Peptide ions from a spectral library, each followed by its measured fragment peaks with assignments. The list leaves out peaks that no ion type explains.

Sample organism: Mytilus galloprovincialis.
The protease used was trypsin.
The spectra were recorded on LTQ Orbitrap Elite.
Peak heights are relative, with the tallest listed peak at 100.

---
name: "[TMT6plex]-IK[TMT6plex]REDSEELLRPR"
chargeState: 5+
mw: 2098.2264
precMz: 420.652
m_z: [999.557, 766.454, 723.400, 654.439, 637.417, 524.330, 456.767, 411.246, 343.254, 315.259, 272.172, 255.145, 230.170, 175.119, 158.092, 112.087, 102.054]
height: [32.2, 25.9, 8.9, 10.9, 30.3, 100.0, 9.6, 62.5, 27.4, 13.5, 99.9, 31.5, 77.3, 86.6, 10.4, 24.1, 46.4]
ann: ["y8", "y6-NH3", "b8++", "y5", "y5-NH3", "y4-NH3", "y7++", "y3-NH3", "b1", "a1", "y2", "y2-NH3", "cleaved tag", "y1", "y1-NH3", "imm(R-NH3)", "imm(E)"]
Confidence: very strong